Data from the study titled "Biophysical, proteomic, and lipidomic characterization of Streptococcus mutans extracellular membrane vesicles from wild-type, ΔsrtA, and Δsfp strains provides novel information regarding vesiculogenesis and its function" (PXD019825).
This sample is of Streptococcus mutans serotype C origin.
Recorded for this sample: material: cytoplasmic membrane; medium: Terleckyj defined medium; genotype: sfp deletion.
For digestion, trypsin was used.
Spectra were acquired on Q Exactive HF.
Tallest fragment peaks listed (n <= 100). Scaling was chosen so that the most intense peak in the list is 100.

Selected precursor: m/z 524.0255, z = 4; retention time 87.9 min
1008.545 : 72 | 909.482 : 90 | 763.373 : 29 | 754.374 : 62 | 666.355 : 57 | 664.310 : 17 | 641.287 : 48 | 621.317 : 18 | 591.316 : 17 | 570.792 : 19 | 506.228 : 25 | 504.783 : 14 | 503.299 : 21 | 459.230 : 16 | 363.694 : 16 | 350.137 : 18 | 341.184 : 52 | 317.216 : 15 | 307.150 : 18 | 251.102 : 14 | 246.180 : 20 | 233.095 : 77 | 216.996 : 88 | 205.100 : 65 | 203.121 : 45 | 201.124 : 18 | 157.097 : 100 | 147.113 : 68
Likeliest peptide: YKEGYIVTMVDKYWAVK
Match probability: 99%
Competing matches: -
Intensity explained: 56%; Bonds covered: 9 of 16; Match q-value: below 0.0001; Source protein: HD domain-containing protein (IGS65_000170, A0AAX1K2F2); Location: 125-141
Annotated peaks:
mz,ion
147.113,y1
201.124,internal-VT
205.100,internal-TM-CO
233.095,internal-TM
246.180,y2
317.216,y3
503.299,y4
504.783,y8^2+
641.287,b5
666.355,y5
754.374,b6
909.482,y7
1008.545,y8